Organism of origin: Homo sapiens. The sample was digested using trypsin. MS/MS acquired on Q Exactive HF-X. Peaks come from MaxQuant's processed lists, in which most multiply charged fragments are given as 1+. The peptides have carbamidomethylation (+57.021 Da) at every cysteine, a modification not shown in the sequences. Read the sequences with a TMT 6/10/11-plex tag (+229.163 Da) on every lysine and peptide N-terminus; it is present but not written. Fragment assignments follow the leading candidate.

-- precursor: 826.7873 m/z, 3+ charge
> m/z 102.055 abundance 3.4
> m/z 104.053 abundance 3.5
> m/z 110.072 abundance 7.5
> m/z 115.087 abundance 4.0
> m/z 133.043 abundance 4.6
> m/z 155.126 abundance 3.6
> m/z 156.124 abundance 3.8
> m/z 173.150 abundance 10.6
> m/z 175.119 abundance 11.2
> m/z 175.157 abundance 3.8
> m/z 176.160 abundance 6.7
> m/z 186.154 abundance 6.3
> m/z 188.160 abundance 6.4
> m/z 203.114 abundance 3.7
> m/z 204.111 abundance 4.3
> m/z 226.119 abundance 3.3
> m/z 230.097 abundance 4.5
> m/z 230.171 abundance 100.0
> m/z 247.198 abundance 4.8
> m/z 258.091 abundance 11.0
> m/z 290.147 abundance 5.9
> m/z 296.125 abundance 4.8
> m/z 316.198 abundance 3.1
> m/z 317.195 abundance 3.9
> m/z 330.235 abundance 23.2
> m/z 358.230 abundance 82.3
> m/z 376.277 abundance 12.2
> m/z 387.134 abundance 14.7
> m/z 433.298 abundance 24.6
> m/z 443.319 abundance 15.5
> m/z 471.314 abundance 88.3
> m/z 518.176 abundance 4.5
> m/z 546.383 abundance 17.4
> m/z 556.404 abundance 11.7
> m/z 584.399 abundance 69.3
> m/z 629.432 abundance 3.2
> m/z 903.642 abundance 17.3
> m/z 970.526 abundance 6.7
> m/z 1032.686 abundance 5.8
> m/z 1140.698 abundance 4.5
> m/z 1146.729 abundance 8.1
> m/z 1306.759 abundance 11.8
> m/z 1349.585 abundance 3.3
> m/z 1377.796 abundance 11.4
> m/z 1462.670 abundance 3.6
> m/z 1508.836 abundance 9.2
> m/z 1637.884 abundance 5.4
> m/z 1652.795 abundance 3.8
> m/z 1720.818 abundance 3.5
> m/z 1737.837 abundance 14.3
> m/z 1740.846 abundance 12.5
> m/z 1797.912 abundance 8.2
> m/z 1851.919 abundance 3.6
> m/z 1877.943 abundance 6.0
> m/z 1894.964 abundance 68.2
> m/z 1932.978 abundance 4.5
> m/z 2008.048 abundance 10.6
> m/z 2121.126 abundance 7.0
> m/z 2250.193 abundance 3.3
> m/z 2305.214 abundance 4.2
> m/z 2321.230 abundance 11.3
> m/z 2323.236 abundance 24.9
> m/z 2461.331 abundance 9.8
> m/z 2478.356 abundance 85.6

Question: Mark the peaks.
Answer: y1 +K (376.28) | y2 +G (433.30) | y3 +L (546.38) | y4 +K (903.64) | y5 +E (1032.69) | y6 +N (1146.73) | y7 +C (1306.76) | y8 +A (1377.80) | y9 +M (1508.84) | y10 +E (1637.88) | y11 +C (1797.91) | y12 +P (1894.96) | y13 +L (2008.05) | y14 +L (2121.13) | b1 +Q (358.23) | b2 +L (471.31) | b3 +L (584.40) | b6 +PCE (970.53) | b12 (1932.98) | y12-NH3 (1877.94) | a1 (330.24) | a2 (443.32) | a3 (556.40) | parent (2478.36) | internal PC-CO (230.10) | internal PC (258.09) | internal PCE (387.13) | internal PCEM (518.18) | immonium E (102.06) | immonium M (104.05) | immonium C(cam) (133.04) | cleaved tag (230.17)

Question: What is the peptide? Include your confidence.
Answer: QLLPCEMACNEKLGK (near certain, 99%)

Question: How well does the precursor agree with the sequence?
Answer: Expected m/z 826.7877; deviation -0.5 ppm.

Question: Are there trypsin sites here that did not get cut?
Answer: The chain stayed uncut after K12, which makes 1.

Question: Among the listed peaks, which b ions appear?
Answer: b1, b2, b3, b6 and b12.